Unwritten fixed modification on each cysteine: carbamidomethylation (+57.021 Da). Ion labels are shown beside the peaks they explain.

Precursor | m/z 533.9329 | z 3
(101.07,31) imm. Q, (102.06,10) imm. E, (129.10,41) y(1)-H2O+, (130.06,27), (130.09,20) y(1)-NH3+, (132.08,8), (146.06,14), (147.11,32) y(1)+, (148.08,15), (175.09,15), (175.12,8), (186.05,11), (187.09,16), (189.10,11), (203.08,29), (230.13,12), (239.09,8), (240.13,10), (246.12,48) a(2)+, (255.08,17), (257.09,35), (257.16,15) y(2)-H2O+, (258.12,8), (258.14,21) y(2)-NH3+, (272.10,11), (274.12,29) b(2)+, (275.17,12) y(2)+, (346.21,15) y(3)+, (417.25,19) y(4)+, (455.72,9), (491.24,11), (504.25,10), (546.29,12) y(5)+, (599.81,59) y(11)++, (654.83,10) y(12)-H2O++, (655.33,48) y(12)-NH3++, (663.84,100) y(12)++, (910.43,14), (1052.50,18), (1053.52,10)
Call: AW[+15.9949]QGRPENVEAAQK
Match probability: 70%
Alternatives: something unlisted - 30%

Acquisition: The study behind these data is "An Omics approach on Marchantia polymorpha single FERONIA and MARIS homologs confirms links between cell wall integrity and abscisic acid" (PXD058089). The sample comes from Marchantia polymorpha. Sample details: run type: fraction series; material: thallus with rhizoids; pooled conditions: Tak-1, Tak-2, Mpfer-1, Mpmri-1; extract: strong cation exchange fractionation; fraction: SCX fraction 8. Digestion enzyme: trypsin. Instrument: Q Exactive Plus, HCD.